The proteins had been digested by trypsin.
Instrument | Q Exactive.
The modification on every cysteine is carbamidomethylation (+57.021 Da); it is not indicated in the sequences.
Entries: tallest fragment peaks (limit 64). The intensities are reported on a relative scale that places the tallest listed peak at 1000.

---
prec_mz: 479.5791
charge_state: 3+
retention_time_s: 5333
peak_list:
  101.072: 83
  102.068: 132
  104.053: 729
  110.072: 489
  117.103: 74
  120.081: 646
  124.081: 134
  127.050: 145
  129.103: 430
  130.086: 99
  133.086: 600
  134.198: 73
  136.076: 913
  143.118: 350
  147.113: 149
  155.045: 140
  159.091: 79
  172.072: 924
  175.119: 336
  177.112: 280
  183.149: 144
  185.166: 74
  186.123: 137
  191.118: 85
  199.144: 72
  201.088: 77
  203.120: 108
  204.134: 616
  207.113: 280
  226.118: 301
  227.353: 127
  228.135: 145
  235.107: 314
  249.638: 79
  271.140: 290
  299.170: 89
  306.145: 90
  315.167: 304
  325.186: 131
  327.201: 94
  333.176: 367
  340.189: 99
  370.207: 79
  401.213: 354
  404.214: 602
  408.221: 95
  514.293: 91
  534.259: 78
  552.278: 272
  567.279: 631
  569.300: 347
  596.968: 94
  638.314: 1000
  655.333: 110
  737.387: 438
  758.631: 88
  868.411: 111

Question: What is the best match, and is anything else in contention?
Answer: GNVVQAMVAYAEGK (confident, 99%)

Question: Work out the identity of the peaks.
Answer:
y6	638.31
b2	172.07
immonium Y	136.08
immonium M	104.05
y5	567.28
y2	204.13
y4	404.21
y7	737.39
y1-H2O	129.10
y3	333.18
b6	569.30
internal AY	235.11
y3-H2O	315.17
b3	271.14
internal AY-CO	207.11
b6-NH3	552.28
y1	147.11
internal VQ	228.14
b2-NH3	155.05
y2-H2O	186.12
y1-NH3	130.09
internal VVQ	327.20
internal AYA	306.15
internal VQA	299.17
immonium Q	101.07
b4	370.21
y10(2+)	534.26
internal AE	201.09
internal VV	199.14

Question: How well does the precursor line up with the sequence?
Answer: Error in ppm: +1.8 (calculated m/z 479.5783).